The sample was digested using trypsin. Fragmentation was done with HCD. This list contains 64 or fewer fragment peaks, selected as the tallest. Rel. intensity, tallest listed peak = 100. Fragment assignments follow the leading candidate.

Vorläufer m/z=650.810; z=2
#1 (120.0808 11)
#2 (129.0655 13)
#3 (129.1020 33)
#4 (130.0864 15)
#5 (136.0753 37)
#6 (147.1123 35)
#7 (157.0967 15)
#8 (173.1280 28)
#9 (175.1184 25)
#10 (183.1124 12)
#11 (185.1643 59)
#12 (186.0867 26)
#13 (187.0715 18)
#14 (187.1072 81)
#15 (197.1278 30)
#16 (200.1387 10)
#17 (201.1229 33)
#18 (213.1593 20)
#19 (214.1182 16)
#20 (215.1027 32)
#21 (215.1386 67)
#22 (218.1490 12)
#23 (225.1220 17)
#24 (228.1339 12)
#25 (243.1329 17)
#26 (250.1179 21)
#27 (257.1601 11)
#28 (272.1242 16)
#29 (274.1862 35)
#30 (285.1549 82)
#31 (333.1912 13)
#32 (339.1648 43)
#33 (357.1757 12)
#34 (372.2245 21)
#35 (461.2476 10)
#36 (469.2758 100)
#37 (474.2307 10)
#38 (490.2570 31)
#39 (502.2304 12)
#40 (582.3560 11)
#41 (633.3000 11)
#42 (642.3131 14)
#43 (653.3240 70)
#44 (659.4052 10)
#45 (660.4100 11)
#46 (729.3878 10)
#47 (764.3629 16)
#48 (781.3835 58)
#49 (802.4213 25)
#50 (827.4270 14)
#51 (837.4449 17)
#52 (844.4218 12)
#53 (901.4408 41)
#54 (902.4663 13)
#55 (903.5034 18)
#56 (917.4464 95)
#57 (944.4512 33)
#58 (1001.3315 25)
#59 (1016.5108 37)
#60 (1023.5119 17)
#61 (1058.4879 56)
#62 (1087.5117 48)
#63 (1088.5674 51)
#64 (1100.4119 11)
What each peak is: imm(Y) at 136.0753; y1 at 175.1184; a2 at 215.1386; b2-H2O at 225.1220; b2 at 243.1329; y2-NH3 at 257.1601; y2 at 274.1862; b3-H2O at 339.1648; b3 at 357.1757; y4 at 490.2570; b4-H2O at 502.2304; y5 at 653.3240; y6 at 781.3835; y7 at 944.4512; y8 at 1058.4879
Top candidate: EINYQYSEVR
Certainty: almost certain
Elemental formula: C57H85N15O20 | Monoisotopic mass: 1299.6095 Da | Bond coverage: 7 of 9 | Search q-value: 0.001